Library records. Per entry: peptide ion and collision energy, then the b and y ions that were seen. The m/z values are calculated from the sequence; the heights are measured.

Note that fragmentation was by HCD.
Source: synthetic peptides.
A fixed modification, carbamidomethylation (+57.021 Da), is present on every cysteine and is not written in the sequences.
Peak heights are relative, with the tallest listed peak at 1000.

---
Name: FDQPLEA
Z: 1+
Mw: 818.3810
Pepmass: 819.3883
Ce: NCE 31
peaks:
  219.098: 180  # y2+
  263.103: 290  # b2+
  332.182: 160  # y3+
  391.161: 420  # b3+
  429.234: 1000  # y4+
  488.214: 140  # b4+
  557.293: 30  # y5+
  601.298: 120  # b5+
  730.341: 50  # b6+

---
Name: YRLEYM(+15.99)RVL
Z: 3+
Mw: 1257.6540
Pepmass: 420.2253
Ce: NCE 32
peaks:
  132.102: 174  # y1+
  160.589: 22  # b2++
  231.170: 54  # y2+
  267.657: 98  # y4++
  281.653: 54  # b4++
  320.172: 946  # b2+
  349.189: 76  # y5++
  387.271: 522  # y3+
  433.256: 359  # b3+
  514.753: 228  # b7++
  534.307: 1000  # y4+
  548.303: 54  # y8++
  562.298: 880  # b4+
  697.370: 228  # y5+
  725.362: 130  # b5+
  826.413: 43  # y6+
  872.397: 22  # b6+

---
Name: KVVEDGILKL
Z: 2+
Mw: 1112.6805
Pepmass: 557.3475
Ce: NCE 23
peaks:
  132.102: 61  # y1+
  228.171: 182  # b2+
  260.197: 409  # y2+
  327.239: 76  # b3+
  373.281: 121  # y3+
  456.282: 61  # b4+
  491.800: 167  # b9++
  543.386: 212  # y5+
  571.309: 197  # b5+
  628.330: 15  # b6+
  658.413: 106  # y6+
  741.414: 303  # b7+
  787.456: 151  # y7+
  854.498: 1000  # b8+
  886.524: 636  # y8+
  982.593: 61  # b9+
  985.593: 439  # y9+